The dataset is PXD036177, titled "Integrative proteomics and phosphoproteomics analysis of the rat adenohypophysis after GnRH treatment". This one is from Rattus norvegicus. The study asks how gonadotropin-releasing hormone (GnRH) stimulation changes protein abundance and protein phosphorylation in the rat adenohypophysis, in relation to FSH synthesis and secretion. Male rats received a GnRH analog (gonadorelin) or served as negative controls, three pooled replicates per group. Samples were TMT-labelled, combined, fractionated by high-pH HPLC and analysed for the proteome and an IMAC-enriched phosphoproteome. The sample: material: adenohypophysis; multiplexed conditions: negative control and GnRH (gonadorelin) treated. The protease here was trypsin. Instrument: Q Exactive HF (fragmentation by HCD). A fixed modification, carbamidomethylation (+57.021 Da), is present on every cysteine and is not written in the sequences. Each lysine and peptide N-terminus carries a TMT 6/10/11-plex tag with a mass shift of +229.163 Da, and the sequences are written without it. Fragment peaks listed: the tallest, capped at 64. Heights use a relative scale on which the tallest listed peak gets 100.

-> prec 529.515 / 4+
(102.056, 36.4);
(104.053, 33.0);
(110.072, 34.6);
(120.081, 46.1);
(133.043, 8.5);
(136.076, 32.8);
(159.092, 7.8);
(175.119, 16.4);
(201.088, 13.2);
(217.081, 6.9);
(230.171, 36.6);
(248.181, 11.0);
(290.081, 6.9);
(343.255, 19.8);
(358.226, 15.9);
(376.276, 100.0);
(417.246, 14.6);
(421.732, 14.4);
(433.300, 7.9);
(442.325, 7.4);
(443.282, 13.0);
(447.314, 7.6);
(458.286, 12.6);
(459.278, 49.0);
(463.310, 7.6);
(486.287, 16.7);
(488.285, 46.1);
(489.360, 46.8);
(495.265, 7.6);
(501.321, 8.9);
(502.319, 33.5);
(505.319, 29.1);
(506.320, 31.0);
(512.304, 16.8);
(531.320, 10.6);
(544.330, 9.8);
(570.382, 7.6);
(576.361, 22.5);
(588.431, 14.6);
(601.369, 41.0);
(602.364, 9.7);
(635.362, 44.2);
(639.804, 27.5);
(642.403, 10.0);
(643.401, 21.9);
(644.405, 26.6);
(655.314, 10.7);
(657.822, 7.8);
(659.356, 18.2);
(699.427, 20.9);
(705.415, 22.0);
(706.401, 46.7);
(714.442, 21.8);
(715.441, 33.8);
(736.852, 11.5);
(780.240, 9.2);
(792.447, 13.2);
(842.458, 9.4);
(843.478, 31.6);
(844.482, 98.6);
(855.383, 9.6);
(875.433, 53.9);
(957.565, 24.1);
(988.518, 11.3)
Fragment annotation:
  102.06 immonium E
  104.05 immonium M
  110.07 immonium H
  120.08 immonium F
  133.04 immonium C(cam)
  136.08 immonium Y
  230.17 intact tag
  343.26 b1
  376.28 y1
  421.73 y5 2+
  495.27 y6 2+
  505.32 y2
  506.32 b2
  576.36 y3
  635.36 b3
  639.80 y8 2+
  706.40 b4
  842.46 y5
Putative peptide: LYEAMCEFHEAEK (prob. 99%)
Formula: C88[13C]8H145N19[15N]2O28S2
Calculated monoisotopic mass: 2114.0218 Da
Intensity explained: 39%
Bonds covered: 10 of 12
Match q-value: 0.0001
Neutral mass: 2114.031 Da
Order taken from the database: C6-E7, H9-E10
Probably co-isolated: NVTDTDILALER/3 at m/z 530.30, with y1 175.12, y3 417.25, b2 443.28, y4 488.29, b3 544.33, y5 601.37, b4 659.36, b6 875.43, b7 988.52